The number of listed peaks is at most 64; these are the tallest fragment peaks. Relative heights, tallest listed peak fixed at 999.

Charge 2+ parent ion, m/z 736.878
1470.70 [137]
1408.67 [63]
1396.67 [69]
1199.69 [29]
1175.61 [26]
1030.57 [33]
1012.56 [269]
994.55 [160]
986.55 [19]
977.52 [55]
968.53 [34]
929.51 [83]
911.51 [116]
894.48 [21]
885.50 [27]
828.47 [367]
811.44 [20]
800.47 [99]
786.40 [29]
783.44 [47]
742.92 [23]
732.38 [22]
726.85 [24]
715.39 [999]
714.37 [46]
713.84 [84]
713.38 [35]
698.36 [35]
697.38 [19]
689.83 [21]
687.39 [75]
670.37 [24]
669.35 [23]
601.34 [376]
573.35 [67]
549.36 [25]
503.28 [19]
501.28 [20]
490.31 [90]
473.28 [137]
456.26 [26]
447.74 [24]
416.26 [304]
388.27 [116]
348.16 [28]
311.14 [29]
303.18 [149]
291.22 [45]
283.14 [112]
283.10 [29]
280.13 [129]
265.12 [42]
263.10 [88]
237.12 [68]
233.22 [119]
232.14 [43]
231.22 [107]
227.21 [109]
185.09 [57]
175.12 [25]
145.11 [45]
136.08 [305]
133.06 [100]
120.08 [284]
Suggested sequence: [+144.1021]-SAIGQNITTYFN, almost certain
Modifications: an iTRAQ 4-plex tag on the N-terminus
Calculated mass: 1471.7429 Da
Share of listed intensity explained: 72%
Bonds covered: 11 of 11
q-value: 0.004
Cleavage: one end was not made by the enzyme
Order not shown by the fragments: none
Interpreted peaks: 120.08 is immonium F, 133.06 is y1, 136.08 is immonium Y, 145.11 is tag ion, 232.14 is b1, 237.12 is internal TY-CO, 263.10 is y2-NH3, 265.12 is internal TY, 280.13 is y2, 283.14 is internal YF-CO, 303.18 is b2, 311.14 is internal YF, 388.27 is a3, 416.26 is b3, 473.28 is b4, 573.35 is a5, 601.34 is b5, 687.39 is a6, 697.38 is b6-H2O, 698.36 is b6-NH3, 715.39 is b6, 800.47 is a7, 811.44 is b7-NH3, 828.47 is b7, 911.51 is b8-H2O, 929.51 is b8, 1012.56 is b9-H2O, 1030.57 is b9

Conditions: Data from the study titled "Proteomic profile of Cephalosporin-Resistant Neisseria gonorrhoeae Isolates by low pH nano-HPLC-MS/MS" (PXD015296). The material is from Neisseria gonorrhoeae. Sample details: material: cells; medium: GC agar; time: 20 h growth; extract: whole-cell lysate, tryptic peptides; itraq channels: reference strain ATCC 49226 (114) and three cephalosporin-resistant clinical isolates (115, 116, 117). Enzyme used for proteolysis: trypsin. Measured on Q Exactive.